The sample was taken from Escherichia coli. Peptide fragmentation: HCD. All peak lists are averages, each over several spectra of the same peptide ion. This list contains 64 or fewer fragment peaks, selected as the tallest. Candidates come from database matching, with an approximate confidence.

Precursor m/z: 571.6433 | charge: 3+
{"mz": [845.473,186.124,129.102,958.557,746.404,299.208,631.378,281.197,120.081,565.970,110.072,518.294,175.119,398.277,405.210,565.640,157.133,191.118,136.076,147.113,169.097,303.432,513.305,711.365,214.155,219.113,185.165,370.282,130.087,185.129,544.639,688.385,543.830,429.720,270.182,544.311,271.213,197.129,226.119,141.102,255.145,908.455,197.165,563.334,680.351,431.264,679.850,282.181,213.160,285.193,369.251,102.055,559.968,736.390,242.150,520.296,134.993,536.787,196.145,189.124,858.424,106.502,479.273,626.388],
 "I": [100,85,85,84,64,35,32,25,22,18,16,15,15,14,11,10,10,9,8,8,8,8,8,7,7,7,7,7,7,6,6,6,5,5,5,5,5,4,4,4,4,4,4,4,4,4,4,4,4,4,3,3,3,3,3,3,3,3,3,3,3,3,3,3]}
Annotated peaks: 147.113 [y1 +K] | 711.365 [y6] | 679.850 [y11++] | 736.390 [y12++ +L] | 242.150 [b2 +QL] | 129.102 [y1-H2O] | 130.087 [y1-NH3] | 536.787 [b9-NH3++] | 214.155 [a2] | 565.640 [precursor-H2O+++] | 565.970 [precursor-NH3+++] | 110.072 [imm. H] | 136.076 [imm. Y] | 680.351 [y11++ 13C]
Proposed sequence: QLLHLM(ox)IHSLYSNK
Estimated confidence: probable, 90%
Formula: C77H125N21O21S | Calculated monoisotopic mass: 1711.9080 Da | Matched intensity: 21% | Bond coverage: 4 of 13 | Order taken from the database: Q1-L2, H4-H8, S9-N13